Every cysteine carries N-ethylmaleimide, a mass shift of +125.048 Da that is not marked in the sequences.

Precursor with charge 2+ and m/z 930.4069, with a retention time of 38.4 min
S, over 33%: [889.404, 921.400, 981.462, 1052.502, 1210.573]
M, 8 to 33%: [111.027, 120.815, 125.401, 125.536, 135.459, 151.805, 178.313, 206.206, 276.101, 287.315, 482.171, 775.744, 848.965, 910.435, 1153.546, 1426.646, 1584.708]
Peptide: QM[Oxidation]GTTDGTAASELYNER (probable, 90%)
PTMs: oxidation on M2
Precursor error: -0.6 ppm
Matched intensity: 61%
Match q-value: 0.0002
Ion assignments: 276.101 b2 | 910.435 y7 | 921.400 parent-H2O^2 | 981.462 y8 | 1052.502 y9 | 1153.546 y10 | 1210.573 y11 | 1426.646 y13 | 1584.708 y15

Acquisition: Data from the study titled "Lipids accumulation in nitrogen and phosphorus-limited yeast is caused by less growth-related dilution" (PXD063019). Organisms in this study: Yarrowia lipolytica and Rhodotorula toruloides. The digesting enzyme was trypsin. Peptide fragmentation: HCD.